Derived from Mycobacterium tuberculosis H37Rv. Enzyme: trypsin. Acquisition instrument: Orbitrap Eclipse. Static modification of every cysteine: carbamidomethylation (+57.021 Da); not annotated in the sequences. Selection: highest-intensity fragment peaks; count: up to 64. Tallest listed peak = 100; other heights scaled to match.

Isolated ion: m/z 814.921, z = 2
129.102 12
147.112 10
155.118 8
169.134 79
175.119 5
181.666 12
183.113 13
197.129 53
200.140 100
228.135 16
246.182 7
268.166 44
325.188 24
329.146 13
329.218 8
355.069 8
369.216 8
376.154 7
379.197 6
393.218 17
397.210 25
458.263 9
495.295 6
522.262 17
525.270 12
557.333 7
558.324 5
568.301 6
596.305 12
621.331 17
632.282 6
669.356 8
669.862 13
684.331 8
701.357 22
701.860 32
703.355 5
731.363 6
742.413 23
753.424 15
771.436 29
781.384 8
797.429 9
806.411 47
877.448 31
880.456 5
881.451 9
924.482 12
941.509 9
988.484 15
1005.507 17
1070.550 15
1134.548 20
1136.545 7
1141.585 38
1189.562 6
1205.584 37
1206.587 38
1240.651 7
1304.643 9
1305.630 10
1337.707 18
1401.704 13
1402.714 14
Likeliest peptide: NLPVAEQAGQVEM(ox)VK
Est. probability: 99%
Theoretical neutral mass: 1627.8240 Da; Intensity explained: 71%; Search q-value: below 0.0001; Protein match: Inosine-5'-monophosphate dehydrogenase (guaB, P9WKI7); Observed mass: 1627.827 Da
Annotation:
- 200.140: a2
- 806.411: y7
- 268.166: int(PVA)
- 1206.587: y11 iso1
- 1141.585: y11-CH4SO
- 1205.584: y11
- 701.860: y13(2+) iso1
- 877.448: y8
- 397.210: int(PVAE)
- 325.188: b3
- 742.413: y7-CH4SO
- 701.357: y13(2+)
- 1134.548: y10
- 1337.707: y13-CH4SO
- 522.262: y4
- 393.218: y3
- 1005.507: y9
- 621.331: y5
- 228.135: b2
- 988.484: y9-NH3
- 1070.550: y10-CH4SO
- 1402.714: y13 iso1
- 329.146: int(AEQ)
- 669.862: y13-CH4SO(2+) iso1
- 1401.704: y13
- 525.270: int(PVAEQ)
- 596.305: int(PVAEQA)
- 129.102: y1-H2O
- 147.112: y1
- 458.263: y4-CH4SO
- 941.509: y9-CH4SO
- 1304.643: y12
- 329.218: y3-CH4SO
- 669.356: y13-CH4SO(2+)
- 1240.651: y12-CH4SO
- 376.154: int(VEM(ox))
- 557.333: y5-CH4SO
- 246.182: y2
- 495.295: b5
- 880.456: b9